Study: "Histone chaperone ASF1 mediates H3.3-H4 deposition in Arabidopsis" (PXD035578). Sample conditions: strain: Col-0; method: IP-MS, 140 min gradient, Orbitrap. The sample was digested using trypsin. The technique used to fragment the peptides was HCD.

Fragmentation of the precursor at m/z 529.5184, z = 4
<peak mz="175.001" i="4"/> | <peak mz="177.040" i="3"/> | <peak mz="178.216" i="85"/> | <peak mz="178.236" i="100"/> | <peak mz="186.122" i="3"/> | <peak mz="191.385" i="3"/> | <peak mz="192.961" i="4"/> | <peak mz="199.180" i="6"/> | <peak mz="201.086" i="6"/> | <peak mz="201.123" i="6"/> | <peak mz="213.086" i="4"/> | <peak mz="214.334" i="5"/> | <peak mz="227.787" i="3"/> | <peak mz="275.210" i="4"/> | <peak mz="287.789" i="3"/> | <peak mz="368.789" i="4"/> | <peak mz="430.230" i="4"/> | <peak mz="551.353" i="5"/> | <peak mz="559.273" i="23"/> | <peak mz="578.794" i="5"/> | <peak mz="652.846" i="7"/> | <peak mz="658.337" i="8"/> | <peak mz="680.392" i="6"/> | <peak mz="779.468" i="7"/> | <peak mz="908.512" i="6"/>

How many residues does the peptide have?
Length: 18 residues.

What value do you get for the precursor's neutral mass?
In daltons, 2114.044, from (m/z − 1.00728) × 4.

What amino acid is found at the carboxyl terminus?
K (lysine).

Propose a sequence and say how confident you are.
KTEAEVAETTM(+15.99)EVEYLKK (high, 99%)

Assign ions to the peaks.
y2 (275.210), y4 (551.353), y5 (680.392), y6 (779.468), y7 (908.512), y9^2+ (578.794), b4 (430.230), b5 (559.273), b6 (658.337)

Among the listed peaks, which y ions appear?
y2, y4, y5, y6, y7 and y9.

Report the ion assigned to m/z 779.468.
m/z 779.468 is due to y6, that is, the last 6 residues (VEYLKK), charge 1+.